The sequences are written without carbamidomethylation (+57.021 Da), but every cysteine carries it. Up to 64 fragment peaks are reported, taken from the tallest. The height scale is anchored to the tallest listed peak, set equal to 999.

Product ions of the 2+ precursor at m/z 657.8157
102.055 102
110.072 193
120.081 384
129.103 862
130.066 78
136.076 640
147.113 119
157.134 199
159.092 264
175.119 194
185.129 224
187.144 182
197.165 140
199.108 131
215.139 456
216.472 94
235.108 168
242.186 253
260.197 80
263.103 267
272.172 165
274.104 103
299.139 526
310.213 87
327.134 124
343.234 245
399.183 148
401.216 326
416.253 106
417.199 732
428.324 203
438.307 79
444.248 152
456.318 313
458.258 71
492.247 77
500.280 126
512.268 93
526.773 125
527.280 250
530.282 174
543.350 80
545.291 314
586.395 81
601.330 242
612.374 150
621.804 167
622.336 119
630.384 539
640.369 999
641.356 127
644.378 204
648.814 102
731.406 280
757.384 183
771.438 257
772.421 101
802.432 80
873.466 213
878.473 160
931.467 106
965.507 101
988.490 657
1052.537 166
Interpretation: YYGCGLTVPER [90%]
Modified residues: only the fixed ones
Chemical formula: C58H87N15O18S
Monoisotopic mass: 1313.6074 Da
Mass error: +7.2 ppm
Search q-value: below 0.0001
Source protein: Arsenite methyltransferase (As3mt, Q91WU5)
Protein positions: 59-69
Neutral mass: 1313.617 Da
Order taken from the database: G5-L6, P9-E10
Peak assignments: 988.490 (y9) | 136.076 (Y immonium) | 299.139 (a2) | 401.216 (y3) | 771.438 (y7) | 601.330 (y5) | 175.119 (y1) | 500.280 (y4) | 327.134 (b2) | 931.467 (y8) | 102.055 (E immonium)

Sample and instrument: The sample was sourced from Mus musculus. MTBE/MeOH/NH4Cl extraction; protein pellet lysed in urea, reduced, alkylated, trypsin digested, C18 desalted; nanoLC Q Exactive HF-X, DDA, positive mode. Conditions of this sample: genotype: wild type; health: healthy. For digestion, trypsin was used. Instrument and fragmentation method: Q Exactive HF-X, HCD.